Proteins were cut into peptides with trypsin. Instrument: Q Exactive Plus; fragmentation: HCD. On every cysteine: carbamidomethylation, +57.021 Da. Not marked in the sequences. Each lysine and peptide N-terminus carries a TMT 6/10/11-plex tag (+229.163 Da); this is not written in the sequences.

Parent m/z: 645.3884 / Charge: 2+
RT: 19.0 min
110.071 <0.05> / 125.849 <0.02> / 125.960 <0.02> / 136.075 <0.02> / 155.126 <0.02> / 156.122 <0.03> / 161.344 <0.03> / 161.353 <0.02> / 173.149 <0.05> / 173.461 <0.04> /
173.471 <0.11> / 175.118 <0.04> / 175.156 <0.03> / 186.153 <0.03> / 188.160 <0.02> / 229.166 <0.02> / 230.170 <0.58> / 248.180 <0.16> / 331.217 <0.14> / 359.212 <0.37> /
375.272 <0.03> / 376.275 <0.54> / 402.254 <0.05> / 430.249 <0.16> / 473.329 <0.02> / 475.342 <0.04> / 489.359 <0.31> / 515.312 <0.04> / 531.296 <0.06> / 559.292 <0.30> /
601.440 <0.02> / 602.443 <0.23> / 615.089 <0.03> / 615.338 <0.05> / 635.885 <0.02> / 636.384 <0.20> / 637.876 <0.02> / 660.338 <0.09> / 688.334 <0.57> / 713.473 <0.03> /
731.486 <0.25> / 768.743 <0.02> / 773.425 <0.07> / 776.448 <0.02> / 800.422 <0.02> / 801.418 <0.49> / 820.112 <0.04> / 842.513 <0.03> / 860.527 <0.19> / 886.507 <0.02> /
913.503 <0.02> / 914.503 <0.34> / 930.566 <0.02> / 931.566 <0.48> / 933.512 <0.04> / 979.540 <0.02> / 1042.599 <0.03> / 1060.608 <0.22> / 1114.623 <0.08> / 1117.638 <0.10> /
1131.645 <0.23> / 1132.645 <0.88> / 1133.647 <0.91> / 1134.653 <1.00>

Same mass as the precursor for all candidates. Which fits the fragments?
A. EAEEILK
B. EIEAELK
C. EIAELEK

Option A, EAEEILK. Matching the b and y ions to the spectrum gives 12 for A, 6 for B and 4 for C.

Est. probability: 0.90
Other possibilities: EAEELLK [0.10]
Interpreted peaks (first sequence): whole tag at 230.170, a(1)+ at 331.217, b(1)+ at 359.212, y(1)+ at 376.275, a(2)+ at 402.254, b(2)+ at 430.249, y(2)+ at 489.359, a(3)+ at 531.296, b(3)+ at 559.292, y(3)+ at 602.443, parent-H2O++ at 636.384, a(4)+ at 660.338, b(4)+ at 688.334, y(4)-H2O+ at 713.473, y(4)+ at 731.486, a(5)+ at 773.425, b(5)+ at 801.418, y(5)-H2O+ at 842.513, y(5)+ at 860.527, a(6)+ at 886.507, b(6)+ at 914.503, y(6)+ at 931.566